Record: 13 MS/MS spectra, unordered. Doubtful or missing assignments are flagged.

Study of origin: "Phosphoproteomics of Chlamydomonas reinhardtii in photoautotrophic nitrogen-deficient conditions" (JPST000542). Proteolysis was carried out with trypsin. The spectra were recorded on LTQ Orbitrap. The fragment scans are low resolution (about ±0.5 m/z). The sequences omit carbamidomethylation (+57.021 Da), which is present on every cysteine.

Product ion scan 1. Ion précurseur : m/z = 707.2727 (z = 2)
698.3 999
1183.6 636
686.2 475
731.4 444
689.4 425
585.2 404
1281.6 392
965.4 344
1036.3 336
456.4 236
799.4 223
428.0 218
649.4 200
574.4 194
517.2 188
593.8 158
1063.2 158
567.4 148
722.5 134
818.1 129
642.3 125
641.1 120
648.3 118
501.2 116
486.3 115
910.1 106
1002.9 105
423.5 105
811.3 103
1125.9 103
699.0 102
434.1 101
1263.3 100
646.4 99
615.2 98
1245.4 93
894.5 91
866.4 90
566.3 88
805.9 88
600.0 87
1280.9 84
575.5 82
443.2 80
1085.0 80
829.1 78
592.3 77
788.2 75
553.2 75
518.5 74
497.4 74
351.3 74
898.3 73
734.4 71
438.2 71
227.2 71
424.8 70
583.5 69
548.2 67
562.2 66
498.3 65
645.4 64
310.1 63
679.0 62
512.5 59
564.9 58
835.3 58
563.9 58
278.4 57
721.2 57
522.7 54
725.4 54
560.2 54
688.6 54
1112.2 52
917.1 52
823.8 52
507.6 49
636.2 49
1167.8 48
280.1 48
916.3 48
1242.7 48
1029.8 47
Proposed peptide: DGS[+79.9663]AGM[+15.9949]LTSFAFN, 99%
Elemental formula: C57H85N14O24PS
Matched intensity: 45%
Neutral mass: 1412.531 Da
Peaks accounted for: 280.1 is y2, 351.3 is y3, 517.2 is b6-H3PO4, 585.2 is y5, 615.2 is b6, 686.2 is y6, 698.3 is parent-H2O^2, 731.4 is b8-H3PO4, 799.4 is y7, 811.3 is b8-H2O, 829.1 is b8, 898.3 is b9-H2O, 916.3 is b9, 965.4 is b10-H3PO4, 1036.3 is b11-H3PO4, 1063.2 is b10, 1183.6 is b12-H3PO4, 1281.6 is b12

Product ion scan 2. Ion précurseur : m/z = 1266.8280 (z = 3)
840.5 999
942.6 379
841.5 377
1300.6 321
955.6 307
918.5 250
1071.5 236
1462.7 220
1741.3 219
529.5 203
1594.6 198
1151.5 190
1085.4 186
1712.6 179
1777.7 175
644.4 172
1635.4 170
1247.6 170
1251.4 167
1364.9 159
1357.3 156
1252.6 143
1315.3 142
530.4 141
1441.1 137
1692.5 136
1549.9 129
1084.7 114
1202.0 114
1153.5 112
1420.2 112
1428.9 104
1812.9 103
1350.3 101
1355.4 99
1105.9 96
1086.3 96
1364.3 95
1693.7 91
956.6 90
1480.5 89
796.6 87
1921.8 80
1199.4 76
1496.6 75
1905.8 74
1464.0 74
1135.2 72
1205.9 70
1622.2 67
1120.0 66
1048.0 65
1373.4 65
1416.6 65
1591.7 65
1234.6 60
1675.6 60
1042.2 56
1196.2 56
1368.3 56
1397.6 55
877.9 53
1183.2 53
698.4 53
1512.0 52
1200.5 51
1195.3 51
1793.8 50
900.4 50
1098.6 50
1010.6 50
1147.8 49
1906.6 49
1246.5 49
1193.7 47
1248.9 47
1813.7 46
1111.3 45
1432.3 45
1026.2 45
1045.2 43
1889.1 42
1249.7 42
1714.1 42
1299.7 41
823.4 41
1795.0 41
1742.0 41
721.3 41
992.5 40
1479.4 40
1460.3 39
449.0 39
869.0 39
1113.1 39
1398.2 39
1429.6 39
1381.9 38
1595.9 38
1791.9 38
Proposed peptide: M[+15.9949]GLPDGDTDPALDDM[+15.9949]S[+79.9663]DGEYEFDEEPEELVEAR, 90% or M[+15.9949]GLPDGDTDPALDDM[+15.9949]SDGEY[+79.9663]EFDEEPEELVEAR, 5%
Elemental formula: C154H229N36O70PS2
Matched intensity: 33%
Neutral mass: 3797.462 Da
Peaks accounted for, assuming the first: 698.4 is y6-H2O, 796.6 is y13^2, 823.4 is b16-H3PO4^2, 877.9 is y14^2, 900.4 is b9-H2O, 918.5 is b9, 942.6 is y8, 1071.5 is y9, 1120.0 is b21-H3PO4^2, 1193.7 is b22-H3PO4^2, 1251.4 is b23-H3PO4^2 or y21-H3PO4^2, 1300.6 is y21^2, 1357.3 is y22^2, 1364.9 is b24^2, 1420.2 is b25-H2O^2, 1428.9 is b26-H3PO4^2 or b25^2, 1429.6 is b14, 1441.1 is y24^2, 1462.7 is y12, 1591.7 is y13, 1635.4 is y28^2, 1692.5 is y29^2 or y30-H3PO4^2, 1712.6 is b30^2, 1741.3 is y30^2, 1812.9 is b32^2

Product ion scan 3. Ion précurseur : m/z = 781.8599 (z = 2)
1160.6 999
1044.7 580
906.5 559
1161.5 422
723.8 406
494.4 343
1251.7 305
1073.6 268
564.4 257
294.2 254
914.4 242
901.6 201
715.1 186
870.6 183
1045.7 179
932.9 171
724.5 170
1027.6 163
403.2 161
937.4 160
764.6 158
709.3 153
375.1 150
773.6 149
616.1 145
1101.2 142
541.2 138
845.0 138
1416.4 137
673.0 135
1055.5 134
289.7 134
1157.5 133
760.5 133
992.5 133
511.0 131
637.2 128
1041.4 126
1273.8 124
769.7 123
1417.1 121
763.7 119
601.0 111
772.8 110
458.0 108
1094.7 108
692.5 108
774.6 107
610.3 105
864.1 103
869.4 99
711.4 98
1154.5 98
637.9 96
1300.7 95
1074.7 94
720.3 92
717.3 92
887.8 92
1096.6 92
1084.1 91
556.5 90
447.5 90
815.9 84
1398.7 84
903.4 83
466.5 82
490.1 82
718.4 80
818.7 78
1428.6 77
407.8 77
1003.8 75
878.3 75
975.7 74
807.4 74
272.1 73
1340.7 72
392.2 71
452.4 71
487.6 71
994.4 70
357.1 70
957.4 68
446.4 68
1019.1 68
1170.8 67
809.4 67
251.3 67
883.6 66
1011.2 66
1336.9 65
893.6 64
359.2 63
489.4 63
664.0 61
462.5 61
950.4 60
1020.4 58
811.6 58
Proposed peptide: SSDISS[+79.9663]PAPFSLFK, 99%
Elemental formula: C68H104N15O25P
Matched intensity: 30%
Neutral mass: 1561.705 Da
Peaks accounted for: 272.1 is b3-H2O, 294.2 is y2, 403.2 is b4, 490.1 is b5, 494.4 is y4, 772.8 is parent-H2O^2, 807.4 is b8-H2O, 809.4 is y7, 906.5 is y8, 975.7 is y9-H3PO4, 1055.5 is y9-H2O, 1073.6 is y9, 1074.7 is y9 M+1, 1160.6 is y10, 1161.5 is y10 M+1, 1251.7 is b12-H2O, 1273.8 is y11, 1398.7 is b13-H2O

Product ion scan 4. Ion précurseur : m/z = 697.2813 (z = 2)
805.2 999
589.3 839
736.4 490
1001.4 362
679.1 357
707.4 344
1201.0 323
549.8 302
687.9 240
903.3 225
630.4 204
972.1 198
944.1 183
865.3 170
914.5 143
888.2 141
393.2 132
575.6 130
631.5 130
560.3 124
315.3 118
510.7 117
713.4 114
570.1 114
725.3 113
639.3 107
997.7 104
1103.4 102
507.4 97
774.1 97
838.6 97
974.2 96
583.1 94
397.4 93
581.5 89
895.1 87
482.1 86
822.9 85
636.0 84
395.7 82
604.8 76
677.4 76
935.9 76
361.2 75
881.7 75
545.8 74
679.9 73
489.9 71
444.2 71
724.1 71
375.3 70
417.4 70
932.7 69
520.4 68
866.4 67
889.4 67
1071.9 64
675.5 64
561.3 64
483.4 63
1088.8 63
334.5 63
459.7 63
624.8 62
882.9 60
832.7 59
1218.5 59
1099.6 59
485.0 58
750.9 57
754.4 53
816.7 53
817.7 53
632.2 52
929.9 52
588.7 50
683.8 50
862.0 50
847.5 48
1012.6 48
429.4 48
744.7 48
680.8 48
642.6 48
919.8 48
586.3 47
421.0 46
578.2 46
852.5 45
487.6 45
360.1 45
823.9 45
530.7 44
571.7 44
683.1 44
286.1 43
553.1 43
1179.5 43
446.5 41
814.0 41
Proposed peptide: DVS[+79.9663]FEFPVAESS, 99%
Elemental formula: C59H85N12O25P
Matched intensity: 34%
Neutral mass: 1392.548 Da
Peaks accounted for: 393.2 is y4, 560.3 is b5-H3PO4, 589.3 is y6, 707.4 is b6-H3PO4, 736.4 is y7, 805.2 is b6, 865.3 is y8, 866.4 is y8 M+1, 903.3 is b8-H3PO4, 1001.4 is b8, 1012.6 is y9, 1103.4 is b10-H3PO4, 1179.5 is y10

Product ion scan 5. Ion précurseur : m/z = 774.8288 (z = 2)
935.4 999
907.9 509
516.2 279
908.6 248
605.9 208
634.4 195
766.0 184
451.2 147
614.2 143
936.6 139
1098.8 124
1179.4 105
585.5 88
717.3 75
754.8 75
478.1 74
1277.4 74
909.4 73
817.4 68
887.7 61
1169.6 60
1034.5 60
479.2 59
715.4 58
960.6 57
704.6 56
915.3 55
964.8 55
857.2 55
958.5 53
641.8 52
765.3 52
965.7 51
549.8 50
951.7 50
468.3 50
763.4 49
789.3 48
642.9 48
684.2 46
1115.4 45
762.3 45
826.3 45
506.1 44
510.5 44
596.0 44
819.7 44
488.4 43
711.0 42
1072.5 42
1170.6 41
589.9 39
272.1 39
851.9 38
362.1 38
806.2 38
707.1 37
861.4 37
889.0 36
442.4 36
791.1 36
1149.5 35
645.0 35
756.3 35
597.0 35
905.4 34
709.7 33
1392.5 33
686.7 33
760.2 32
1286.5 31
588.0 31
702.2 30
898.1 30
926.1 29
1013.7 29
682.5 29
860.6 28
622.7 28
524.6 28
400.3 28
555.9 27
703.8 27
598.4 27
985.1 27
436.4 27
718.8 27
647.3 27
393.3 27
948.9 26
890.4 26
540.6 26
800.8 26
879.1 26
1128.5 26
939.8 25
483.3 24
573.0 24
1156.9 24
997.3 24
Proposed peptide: S[+79.9663]PDAYPGFSFQPR, 99%
Elemental formula: C68H94N17O23P
Matched intensity: 39%
Neutral mass: 1547.643 Da
Peaks accounted for: 272.1 is y2, 362.1 is b3-H2O, 400.3 is y3, 451.2 is b4, 516.2 is b5-H3PO4, 585.5 is y10^2, 614.2 is b5, 634.4 is y5, 763.4 is y6-H2O, 766.0 is parent-H2O^2, 817.4 is b8-H3PO4, 915.3 is b8, 935.4 is y8, 936.6 is y8 M+1, 1149.5 is b10, 1169.6 is y10, 1170.6 is y10 M+1, 1179.4 is b11-H3PO4

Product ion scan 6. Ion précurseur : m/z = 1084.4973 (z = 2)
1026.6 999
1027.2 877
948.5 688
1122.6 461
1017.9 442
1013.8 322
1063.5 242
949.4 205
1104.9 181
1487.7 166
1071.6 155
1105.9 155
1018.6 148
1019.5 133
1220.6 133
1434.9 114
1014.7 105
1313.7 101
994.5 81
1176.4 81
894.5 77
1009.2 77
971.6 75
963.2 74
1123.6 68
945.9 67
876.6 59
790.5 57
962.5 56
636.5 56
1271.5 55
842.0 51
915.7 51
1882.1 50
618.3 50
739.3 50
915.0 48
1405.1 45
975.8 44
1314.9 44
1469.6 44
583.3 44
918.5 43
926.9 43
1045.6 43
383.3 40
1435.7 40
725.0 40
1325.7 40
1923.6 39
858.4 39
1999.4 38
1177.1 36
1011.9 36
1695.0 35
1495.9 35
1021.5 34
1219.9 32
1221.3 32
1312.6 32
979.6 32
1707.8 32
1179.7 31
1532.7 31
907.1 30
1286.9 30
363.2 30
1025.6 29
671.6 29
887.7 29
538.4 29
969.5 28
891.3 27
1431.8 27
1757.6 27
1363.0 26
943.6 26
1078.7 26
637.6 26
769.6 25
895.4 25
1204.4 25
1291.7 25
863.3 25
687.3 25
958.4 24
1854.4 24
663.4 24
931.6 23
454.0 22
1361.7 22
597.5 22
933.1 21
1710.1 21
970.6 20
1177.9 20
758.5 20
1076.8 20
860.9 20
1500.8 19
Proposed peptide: T[+79.9663]TGLVESSHLDPTNPYSAAK, 80% or TT[+79.9663]GLVESSHLDPTNPYSAAK, 15%
Neutral mass: 2166.980 Da
Peaks accounted for, assuming the first: 583.3 is b6-H3PO4, 618.3 is y6-H2O, 636.5 is y6, 637.6 is y6 M+1, 663.4 is b6-H2O, 894.5 is b9-H3PO4, 895.4 is b9-H3PO4 M+1, 915.0 is y17^2, 943.6 is y18^2, 948.5 is y9, 949.4 is y9 M+1, 962.5 is b19-H3PO4^2, 1045.6 is y10-H2O, 1063.5 is y10, 1122.6 is b11-H3PO4, 1123.6 is b11-H3PO4 M+1, 1220.6 is b11, 1313.7 is y12, 1314.9 is y12 M+1, 1434.9 is b14-H3PO4, 1435.7 is b14-H3PO4 M+1, 1487.7 is y14, 1532.7 is b14, 1695.0 is b16-H3PO4

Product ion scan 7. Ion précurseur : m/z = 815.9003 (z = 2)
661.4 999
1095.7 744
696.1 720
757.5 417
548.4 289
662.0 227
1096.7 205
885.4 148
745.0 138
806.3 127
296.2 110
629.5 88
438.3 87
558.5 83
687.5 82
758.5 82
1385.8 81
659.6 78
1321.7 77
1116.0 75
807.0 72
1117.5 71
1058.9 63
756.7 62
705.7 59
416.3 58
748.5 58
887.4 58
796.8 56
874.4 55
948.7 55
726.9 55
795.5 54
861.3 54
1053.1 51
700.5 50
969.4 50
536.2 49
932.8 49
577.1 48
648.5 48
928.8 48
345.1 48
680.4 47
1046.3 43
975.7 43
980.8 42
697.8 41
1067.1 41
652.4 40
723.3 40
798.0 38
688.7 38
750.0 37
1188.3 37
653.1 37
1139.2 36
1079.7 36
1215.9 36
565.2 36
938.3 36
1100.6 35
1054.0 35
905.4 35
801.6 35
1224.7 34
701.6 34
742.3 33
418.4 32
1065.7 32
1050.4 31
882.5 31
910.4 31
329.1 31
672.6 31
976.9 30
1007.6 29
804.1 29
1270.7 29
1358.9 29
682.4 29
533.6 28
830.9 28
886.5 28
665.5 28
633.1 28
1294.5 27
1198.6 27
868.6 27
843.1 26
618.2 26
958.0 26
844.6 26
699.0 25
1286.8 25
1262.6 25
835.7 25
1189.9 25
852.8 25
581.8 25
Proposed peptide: AAS[+79.9663]PEPLQGAAAAAVAR, 99%
Elemental formula: C66H112N21O25P
Matched intensity: 59%
Neutral mass: 1629.786 Da
Peaks accounted for: 416.3 is y4, 438.3 is b5-H3PO4, 536.2 is b5, 548.4 is y12^2, 558.5 is y6, 629.5 is y7, 648.5 is b7-H3PO4, 661.4 is y14^2, 696.1 is y15-H3PO4^2, 700.5 is y8, 745.0 is y15^2, 757.5 is y9, 758.5 is y9 M+1, 868.6 is y10-NH3, 874.4 is b8, 885.4 is y10, 886.5 is y10 M+1, 975.7 is b11-H3PO4, 976.9 is b11-H3PO4 M+1, 1095.7 is y12, 1096.7 is y12 M+1, 1117.5 is b13-H3PO4, 1198.6 is b13-NH3, 1224.7 is y13, 1321.7 is y14, 1358.9 is b16-H3PO4, 1385.8 is b15

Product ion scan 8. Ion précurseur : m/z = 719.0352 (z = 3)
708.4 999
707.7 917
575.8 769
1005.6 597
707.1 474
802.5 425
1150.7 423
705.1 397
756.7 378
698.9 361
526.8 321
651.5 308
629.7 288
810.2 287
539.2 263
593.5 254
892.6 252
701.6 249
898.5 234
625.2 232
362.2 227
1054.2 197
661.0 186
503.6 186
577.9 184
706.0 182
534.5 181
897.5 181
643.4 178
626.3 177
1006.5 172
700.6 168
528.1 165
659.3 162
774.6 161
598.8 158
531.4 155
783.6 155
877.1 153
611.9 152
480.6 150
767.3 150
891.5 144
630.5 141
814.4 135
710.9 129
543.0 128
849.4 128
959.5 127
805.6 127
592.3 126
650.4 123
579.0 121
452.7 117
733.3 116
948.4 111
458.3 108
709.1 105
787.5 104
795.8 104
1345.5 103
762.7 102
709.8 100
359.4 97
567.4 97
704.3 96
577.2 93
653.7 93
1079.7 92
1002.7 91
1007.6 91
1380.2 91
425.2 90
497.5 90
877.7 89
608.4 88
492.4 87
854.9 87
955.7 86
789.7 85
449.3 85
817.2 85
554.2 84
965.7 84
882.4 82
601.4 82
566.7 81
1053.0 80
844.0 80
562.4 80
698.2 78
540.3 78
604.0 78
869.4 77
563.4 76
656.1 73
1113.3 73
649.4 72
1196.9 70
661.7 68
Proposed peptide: LGLPRPGAAATPGVSS[+79.9663]PPSQSK, 90% or LGLPRPGAAATPGVS[+79.9663]SPPSQSK, 10%
Elemental formula: C90H152N27O32P
Matched intensity: 29%
Neutral mass: 2154.084 Da
Peaks accounted for, assuming the first: 362.2 is y3, 449.3 is y4, 503.6 is b11^2, 526.8 is y11-H3PO4^2, 575.8 is y11^2, 643.4 is y6, 661.7 is y13^2, 708.4 is b16-H3PO4^2, 756.7 is b17-H3PO4^2 or b16^2, 810.2 is y17^2 or y7, 897.5 is y8 or b19^2, 898.5 is y9-H3PO4, 1005.6 is b11, 1006.5 is b11 M+1, 1150.7 is y11

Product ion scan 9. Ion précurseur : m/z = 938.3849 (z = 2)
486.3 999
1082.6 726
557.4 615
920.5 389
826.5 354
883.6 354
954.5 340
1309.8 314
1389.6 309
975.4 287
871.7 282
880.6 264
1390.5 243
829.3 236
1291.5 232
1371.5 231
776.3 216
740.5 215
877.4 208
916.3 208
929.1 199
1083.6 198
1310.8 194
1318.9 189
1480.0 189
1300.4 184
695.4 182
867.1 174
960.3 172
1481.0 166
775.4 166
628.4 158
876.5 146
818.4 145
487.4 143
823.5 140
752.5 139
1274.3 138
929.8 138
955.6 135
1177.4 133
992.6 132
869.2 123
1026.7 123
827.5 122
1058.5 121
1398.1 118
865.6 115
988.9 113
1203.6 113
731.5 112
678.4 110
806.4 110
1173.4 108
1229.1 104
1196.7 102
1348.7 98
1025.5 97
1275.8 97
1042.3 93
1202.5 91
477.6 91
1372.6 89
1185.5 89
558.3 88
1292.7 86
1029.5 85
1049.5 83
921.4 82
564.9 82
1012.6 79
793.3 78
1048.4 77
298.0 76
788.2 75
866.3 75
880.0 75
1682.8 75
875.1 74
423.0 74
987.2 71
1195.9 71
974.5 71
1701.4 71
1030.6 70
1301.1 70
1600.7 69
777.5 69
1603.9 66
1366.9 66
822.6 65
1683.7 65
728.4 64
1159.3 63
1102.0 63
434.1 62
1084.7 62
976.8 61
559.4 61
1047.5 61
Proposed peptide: FAEIELDAASGDEGS[+79.9663]ER, 90%
Elemental formula: C74H115N20O35P
Matched intensity: 10%
Neutral mass: 1874.755 Da
Peaks accounted for: 731.5 is y7-H3PO4, 818.4 is b7 or y8-H3PO4, 829.3 is y7, 916.3 is y8, 960.3 is y10-H3PO4 or b9, 987.2 is y9, 1029.5 is b10-H2O, 1030.6 is b10-H2O M+1, 1047.5 is b10, 1058.5 is y10, 1173.4 is y11, 1348.7 is b13

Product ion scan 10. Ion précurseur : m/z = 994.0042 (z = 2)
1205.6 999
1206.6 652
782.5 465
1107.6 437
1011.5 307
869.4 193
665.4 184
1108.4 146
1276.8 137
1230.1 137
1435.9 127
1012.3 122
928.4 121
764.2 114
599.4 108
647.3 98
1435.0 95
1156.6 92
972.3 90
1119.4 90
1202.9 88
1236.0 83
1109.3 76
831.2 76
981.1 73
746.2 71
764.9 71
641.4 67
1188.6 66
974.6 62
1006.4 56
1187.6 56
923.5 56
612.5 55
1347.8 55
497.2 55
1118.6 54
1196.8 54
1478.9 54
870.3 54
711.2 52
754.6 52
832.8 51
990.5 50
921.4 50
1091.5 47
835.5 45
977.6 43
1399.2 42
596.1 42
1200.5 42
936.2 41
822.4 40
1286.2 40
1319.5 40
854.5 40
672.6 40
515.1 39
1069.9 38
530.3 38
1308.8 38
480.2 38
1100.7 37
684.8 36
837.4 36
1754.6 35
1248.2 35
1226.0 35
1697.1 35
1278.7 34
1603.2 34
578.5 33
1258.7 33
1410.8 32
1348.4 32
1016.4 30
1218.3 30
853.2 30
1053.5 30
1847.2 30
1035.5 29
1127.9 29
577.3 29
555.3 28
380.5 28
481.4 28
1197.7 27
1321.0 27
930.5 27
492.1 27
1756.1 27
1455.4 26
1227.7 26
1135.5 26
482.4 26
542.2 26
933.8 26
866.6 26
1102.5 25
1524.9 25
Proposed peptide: VPAVSVSAAPPAAPLS[+79.9663]PYGR, 99%
Elemental formula: C87H140N23O28P
Matched intensity: 53%
Neutral mass: 1985.994 Da
Peaks accounted for: 612.5 is a7, 665.4 is y13-H2O^2, 782.5 is b9, 869.4 is y7, 870.3 is y7 M+1, 923.5 is y8-NH3, 1011.5 is y9, 1012.3 is y9 M+1, 1091.5 is y10-NH3, 1100.7 is b13-H2O, 1107.6 is y11-H3PO4, 1108.4 is y11-H3PO4 M+1, 1118.6 is b13, 1187.6 is y11-H2O, 1188.6 is y11-NH3, 1205.6 is y11, 1206.6 is y11 M+1, 1258.7 is y12-H2O, 1276.8 is y12, 1347.8 is y13, 1435.9 is y15-H3PO4

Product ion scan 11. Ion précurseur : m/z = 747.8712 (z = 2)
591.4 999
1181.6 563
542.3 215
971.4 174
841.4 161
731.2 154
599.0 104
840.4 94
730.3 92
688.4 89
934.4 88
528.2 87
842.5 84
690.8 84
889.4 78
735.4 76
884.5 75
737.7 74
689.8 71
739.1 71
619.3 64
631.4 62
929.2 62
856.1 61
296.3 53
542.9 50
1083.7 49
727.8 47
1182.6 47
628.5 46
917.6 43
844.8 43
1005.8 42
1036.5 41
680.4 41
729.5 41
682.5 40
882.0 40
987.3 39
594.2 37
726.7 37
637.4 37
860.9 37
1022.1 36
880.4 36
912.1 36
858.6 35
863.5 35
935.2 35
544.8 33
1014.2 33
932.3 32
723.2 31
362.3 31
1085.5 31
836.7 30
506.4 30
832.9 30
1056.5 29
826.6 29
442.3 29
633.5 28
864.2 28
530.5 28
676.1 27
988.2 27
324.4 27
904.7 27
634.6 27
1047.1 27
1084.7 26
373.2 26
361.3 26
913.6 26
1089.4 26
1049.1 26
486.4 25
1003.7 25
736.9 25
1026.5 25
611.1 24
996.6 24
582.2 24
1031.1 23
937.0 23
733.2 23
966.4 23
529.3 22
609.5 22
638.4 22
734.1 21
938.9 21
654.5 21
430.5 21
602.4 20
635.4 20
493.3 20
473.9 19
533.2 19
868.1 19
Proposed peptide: VTIPLIQSDS[+79.9663]WR, 75% or VTIPLIQS[+79.9663]DSWR, 20%
Neutral mass: 1493.728 Da
Peaks accounted for, assuming the first: 296.3 is b3-H2O, 361.3 is y2, 506.4 is b5-H2O, 528.2 is y3, 529.3 is y3 M+1, 542.3 is y9-H3PO4^2, 591.4 is y9^2, 599.0 is y10-H3PO4^2, 637.4 is b6, 730.3 is y5, 840.4 is y6-H2O, 841.4 is y6-NH3, 842.5 is y6-NH3 M+1, 971.4 is y7, 1036.5 is b10-H3PO4, 1083.7 is y9-H3PO4, 1181.6 is y9, 1182.6 is y9 M+1

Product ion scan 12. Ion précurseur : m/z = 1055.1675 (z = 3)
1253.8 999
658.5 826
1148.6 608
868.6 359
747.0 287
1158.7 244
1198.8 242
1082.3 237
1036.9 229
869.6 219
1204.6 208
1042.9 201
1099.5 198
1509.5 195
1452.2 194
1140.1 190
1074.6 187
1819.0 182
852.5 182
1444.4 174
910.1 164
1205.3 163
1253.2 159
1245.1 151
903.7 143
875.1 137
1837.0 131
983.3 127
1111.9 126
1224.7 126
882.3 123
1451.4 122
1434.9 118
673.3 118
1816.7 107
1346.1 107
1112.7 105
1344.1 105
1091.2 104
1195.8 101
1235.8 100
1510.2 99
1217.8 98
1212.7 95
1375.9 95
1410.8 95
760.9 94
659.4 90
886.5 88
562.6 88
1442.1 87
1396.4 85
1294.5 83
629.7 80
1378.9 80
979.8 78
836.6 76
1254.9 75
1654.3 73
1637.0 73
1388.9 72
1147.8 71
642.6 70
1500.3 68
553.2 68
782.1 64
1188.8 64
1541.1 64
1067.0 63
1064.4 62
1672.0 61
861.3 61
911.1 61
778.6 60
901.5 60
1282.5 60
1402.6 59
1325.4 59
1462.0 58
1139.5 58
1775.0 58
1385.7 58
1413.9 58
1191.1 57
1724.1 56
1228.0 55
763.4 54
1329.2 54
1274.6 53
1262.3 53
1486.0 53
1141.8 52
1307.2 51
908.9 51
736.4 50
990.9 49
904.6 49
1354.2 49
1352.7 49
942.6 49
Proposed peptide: S[+79.9663]AGAGATGSGGFTLDDLLM[+15.9949]FSNEPIPTSLLK, 30% or SAGAGAT[+79.9663]GSGGFTLDDLLM[+15.9949]FSNEPIPTSLLK, 30% or SAGAGATGS[+79.9663]GGFTLDDLLM[+15.9949]FSNEPIPTSLLK, 20% or other, 20%
Neutral mass: 3162.481 Da
Peaks accounted for, assuming the first: 658.5 is y6, 659.4 is y6 M+1, 747.0 is y13^2, 868.6 is y8, 869.6 is y8 M+1, 910.1 is b19^2, 1082.3 is y19^2, 1099.5 is b23-H3PO4^2, 1111.9 is y10, 1112.7 is y10 M+1, 1148.6 is b23^2, 1198.8 is y11, 1204.6 is b25-H3PO4^2, 1212.7 is y22^2, 1253.2 is b26-H3PO4^2, 1253.8 is b25^2, 1346.1 is y12, 1352.7 is b27^2, 1396.4 is b28^2, 1434.9 is y28^2, 1509.5 is b30^2, 1672.0 is b18, 1819.0 is b19

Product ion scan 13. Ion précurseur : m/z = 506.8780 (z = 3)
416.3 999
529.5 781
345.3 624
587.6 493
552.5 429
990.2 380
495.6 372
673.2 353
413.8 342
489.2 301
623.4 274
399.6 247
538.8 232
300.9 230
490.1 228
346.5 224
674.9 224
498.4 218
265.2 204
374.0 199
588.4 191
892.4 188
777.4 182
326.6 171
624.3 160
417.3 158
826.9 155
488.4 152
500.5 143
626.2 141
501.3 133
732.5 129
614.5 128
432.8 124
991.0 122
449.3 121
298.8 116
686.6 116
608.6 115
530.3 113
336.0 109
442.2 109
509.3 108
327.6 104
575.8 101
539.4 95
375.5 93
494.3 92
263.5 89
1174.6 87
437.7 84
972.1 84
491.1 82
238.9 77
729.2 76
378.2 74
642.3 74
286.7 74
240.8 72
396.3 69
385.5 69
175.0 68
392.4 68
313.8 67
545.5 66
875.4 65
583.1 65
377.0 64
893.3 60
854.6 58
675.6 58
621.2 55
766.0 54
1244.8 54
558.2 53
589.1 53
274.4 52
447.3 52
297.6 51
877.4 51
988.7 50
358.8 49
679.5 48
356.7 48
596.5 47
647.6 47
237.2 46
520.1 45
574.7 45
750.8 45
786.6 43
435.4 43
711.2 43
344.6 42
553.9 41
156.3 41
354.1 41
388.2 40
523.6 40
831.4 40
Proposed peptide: S[+79.9663]GGSDGDGGGYLAAVR, 55% or SGGS[+79.9663]DGDGGGYLAAVR, 40%
Neutral mass: 1517.612 Da
Peaks accounted for, assuming the first: 175.0 is y1, 265.2 is y5^2, 274.4 is y2, 345.3 is y3, 375.5 is y7^2, 416.3 is y4, 417.3 is y4 M+1, 495.6 is b11^2, 529.5 is y5, 530.3 is y5 M+1, 538.8 is b13-H3PO4^2, 552.5 is b12^2, 558.2 is b7-H3PO4, 575.8 is y12^2, 587.6 is b13^2, 614.5 is b14-H2O^2, 623.4 is b14^2, 673.2 is b15^2, 729.2 is b10-H3PO4, 892.4 is b11-H3PO4, 893.3 is b11-H3PO4 M+1, 990.2 is b11, 1174.6 is b13